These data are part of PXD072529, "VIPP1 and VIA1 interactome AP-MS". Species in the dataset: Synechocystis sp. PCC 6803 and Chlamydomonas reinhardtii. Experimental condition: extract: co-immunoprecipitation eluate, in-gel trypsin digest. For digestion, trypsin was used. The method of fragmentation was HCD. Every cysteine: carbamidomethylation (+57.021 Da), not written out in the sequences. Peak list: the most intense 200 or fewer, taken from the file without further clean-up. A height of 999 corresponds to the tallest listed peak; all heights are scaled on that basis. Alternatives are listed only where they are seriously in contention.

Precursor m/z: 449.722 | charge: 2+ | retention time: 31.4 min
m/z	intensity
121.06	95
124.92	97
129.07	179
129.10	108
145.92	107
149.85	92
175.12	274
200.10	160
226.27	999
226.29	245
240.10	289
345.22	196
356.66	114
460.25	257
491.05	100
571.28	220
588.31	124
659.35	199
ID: [-17.0265]-QQAQDAVR
Est. probability: 0.99
Alternative assignments: none
Mods: cyclisation to pyroglutamate on the N-terminus
Elemental formula: C36H59N13O14
Calculated monoisotopic mass: 897.4304 Da
Share of listed intensity explained: 45%
Protein match: Uncharacterized protein (CHLRE_02g088050v5, A0A2K3E136)
Organism: Chlamydomonas reinhardtii
Matched peaks: 240.10 is b2 | 175.12 is y1 | 460.25 is y4 | 571.28 is y5-NH3 | 659.35 is y6 | 345.22 is y3 | 200.10 is internal QA | 588.31 is y5